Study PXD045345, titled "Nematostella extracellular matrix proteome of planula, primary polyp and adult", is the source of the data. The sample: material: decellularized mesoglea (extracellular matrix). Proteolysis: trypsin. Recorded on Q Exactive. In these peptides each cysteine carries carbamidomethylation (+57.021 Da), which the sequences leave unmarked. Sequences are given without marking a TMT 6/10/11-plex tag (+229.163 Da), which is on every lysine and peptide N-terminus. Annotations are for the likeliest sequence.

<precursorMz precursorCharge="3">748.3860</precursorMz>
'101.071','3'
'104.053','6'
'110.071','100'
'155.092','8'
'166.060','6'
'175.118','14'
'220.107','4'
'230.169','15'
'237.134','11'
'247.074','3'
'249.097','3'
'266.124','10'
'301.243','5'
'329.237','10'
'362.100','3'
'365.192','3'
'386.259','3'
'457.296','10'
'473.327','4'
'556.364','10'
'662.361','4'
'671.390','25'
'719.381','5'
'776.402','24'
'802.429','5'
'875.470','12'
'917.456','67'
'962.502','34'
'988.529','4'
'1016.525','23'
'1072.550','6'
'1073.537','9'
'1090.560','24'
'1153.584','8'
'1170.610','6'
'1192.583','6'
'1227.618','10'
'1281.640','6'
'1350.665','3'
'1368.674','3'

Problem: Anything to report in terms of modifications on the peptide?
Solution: No, nothing to report.

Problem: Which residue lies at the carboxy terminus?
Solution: Arginine, written R.

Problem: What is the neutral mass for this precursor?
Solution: 2242.136 Da = 3 × (m/z − 1.00728).

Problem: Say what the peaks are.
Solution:
  101.07 immonium Q
  104.05 immonium M
  110.07 immonium H
  175.12 y1
  230.17 cleaved tag
  237.13 int VH
  247.07 int DM
  266.12 int HQ
  301.24 a1
  329.24 b1
  362.10 int DMD
  365.19 int VHQ
  386.26 b2
  457.30 b3
  556.36 b4
  662.36 y5
  671.39 b5
  719.38 y6
  776.40 y7
  802.43 b6
  875.47 y8
  917.46 b7
  962.50 y9
  988.53 a8
  1016.53 b8
  1072.55 y10-H2O
  1073.54 y10-NH3
  1090.56 y10
  1153.58 b9
  1227.62 y11
  1281.64 b10
  1350.67 b11-H2O
  1368.67 b11

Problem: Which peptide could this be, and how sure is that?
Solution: VGAVDMDVHQSVGGPYNIR, probability 99%

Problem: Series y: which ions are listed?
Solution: y1, y5, y6, y7, y8, y9, y10 and y11.

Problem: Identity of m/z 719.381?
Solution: The ion at m/z 719.381 is y6, corresponding to the last 6 residues (GPYNIR), charge 1+.